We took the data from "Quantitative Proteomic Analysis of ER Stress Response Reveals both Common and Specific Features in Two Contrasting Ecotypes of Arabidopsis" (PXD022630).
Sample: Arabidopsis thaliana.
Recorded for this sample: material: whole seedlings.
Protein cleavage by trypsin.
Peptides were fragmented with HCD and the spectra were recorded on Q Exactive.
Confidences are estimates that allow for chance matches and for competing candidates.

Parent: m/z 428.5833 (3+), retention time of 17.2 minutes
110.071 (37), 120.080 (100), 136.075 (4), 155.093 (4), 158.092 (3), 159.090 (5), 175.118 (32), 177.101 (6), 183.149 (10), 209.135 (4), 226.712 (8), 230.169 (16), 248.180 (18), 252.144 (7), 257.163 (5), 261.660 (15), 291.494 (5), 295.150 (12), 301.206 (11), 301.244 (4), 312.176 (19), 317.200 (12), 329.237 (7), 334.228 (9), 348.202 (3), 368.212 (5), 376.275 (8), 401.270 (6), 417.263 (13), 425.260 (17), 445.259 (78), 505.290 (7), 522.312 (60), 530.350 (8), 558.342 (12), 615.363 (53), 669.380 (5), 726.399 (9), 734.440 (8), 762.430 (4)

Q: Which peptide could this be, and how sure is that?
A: [TMT6plex]-SQIGFPIHR 99%

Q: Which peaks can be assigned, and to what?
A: 110.071 -> imm(H) | 120.080 -> imm(F) | 158.092 -> y1-NH3 | 175.118 -> y1 | 230.169 -> intact tag | 261.660 -> y4++ | 295.150 -> y2-NH3 | 312.176 -> y2 | 317.200 -> b1 | 348.202 -> int PIH | 417.263 -> a2 | 425.260 -> y3 | 445.259 -> b2 | 505.290 -> y4-NH3 | 522.312 -> y4 | 530.350 -> a3 | 558.342 -> b3 | 615.363 -> b4 | 669.380 -> y5 | 726.399 -> y6 | 734.440 -> a5 | 762.430 -> b5

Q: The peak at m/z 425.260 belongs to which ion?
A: The peak at m/z 425.260 comes from y3, that is, the last 3 residues (IHR), charge 1+.